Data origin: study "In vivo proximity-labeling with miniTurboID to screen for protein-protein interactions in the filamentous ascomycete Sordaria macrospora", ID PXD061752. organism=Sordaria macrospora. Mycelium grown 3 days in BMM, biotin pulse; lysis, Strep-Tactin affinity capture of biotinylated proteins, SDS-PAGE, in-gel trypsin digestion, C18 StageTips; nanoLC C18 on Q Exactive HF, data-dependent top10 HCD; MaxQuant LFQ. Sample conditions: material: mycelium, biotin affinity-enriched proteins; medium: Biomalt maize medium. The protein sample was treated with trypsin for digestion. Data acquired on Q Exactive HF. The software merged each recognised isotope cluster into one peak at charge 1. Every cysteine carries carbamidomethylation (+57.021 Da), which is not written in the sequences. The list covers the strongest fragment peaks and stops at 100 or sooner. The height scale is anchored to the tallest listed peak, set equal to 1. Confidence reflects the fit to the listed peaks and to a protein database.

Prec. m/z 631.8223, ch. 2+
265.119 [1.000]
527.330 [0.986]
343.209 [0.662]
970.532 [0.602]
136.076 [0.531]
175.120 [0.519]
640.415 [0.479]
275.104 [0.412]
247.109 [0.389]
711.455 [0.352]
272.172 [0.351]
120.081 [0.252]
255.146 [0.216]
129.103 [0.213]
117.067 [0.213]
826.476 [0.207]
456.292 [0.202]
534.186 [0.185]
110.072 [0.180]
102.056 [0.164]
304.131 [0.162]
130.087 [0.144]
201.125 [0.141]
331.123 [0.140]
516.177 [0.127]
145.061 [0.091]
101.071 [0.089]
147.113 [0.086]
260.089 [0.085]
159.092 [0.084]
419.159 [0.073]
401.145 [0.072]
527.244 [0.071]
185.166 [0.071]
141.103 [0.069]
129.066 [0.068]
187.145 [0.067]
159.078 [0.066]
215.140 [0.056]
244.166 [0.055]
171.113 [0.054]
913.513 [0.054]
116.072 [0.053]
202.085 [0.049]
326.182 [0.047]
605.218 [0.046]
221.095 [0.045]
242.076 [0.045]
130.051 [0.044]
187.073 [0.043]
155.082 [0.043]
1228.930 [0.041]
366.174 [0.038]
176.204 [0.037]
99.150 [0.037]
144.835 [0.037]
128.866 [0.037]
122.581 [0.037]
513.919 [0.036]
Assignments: {"175.120": "y_1 +R", "272.172": "y_2 +P", "343.209": "y_3 +A", "456.292": "y_4 +I", "527.330": "y_5 +A", "640.415": "y_6 +I", "711.455": "y_7 +A", "826.476": "y_8 +D", "913.513": "y_9 +S", "970.532": "y_10 +G", "255.146": "y_2-17", "326.182": "y_3-17", "275.104": "b_2-18", "419.159": "b_4-18", "534.186": "b_5-18", "605.218": "b_6-18", "102.056": "a_1", "265.119": "a_2", "117.067": "internal GS-28", "145.061": "internal GS", "159.078": "internal DA-28", "187.073": "internal DA", "242.076": "internal GSD-18", "260.089": "internal GSD", "331.123": "internal GSDA", "136.076": "imm. Y"}
Plausible peptides:
1) EYGSDAIAIAPR | 99%
Error: -0.2 ppm
Backbone bonds with an ion: 10 of 11
Organism: Sordaria macrospora
Residues the ladder does not order: E1-Y2